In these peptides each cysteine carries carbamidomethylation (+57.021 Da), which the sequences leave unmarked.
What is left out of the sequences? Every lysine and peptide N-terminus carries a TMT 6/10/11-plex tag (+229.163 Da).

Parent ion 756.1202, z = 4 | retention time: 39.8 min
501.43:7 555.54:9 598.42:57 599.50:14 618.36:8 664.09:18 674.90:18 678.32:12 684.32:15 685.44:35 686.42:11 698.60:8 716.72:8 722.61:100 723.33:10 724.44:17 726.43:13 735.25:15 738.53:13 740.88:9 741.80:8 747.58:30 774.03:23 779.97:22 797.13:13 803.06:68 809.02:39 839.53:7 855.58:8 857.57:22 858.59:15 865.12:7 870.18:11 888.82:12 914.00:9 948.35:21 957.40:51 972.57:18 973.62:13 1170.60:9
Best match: QITGPEEADRPPSMSSHDTASPAAPSR
Match probability: 0.99
PTMs: only the fixed ones
Monoisotopic mass: 3020.4461 Da
Intensity explained: 67%
Backbone bonds with an ion: 12 of 26
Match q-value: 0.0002
Protein's organism: Homo sapiens
Residues whose order the peaks leave open: Q1-P5, E7-D9, P11-M14, T19-A20, A24-R27
Annotated peaks:
501.43 y_5
598.42 y_6
685.44 y_7
857.57 y_9
972.57 y_10
618.36 y_18^3
723.33 y_21^3
726.43 b_5
855.58 b_6
1170.60 b_9
664.09 b_10^2
870.18 b_14^2
957.40 b_16^2
684.32 b_17^3
722.61 b_18^3
779.97 b_20^3
809.02 b_21^3
865.12 b_23^3
738.53 y_8-18
698.60 a_5
888.82 b_24^3 or y_26^3
599.50 y_6 isotope
686.42 y_7 isotope
858.59 y_9 isotope
973.62 y_10 isotope

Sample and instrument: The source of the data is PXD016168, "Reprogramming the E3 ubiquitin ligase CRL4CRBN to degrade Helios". The sample comes from Homo sapiens. Recorded for this sample: run type: fraction series; strain: Jurkat; material: cells; health: T-cell acute lymphoblastic leukemia cell line; time: 4 hours; tmt channels: vehicle (DMSO) x3, ALV1 1 µM, ALV2 1 µM; fraction: 20. Digested with trypsin. Fragmentation: CID; instrument: Orbitrap Fusion Lumos. MS2 resolution: low (0.5 m/z tolerance).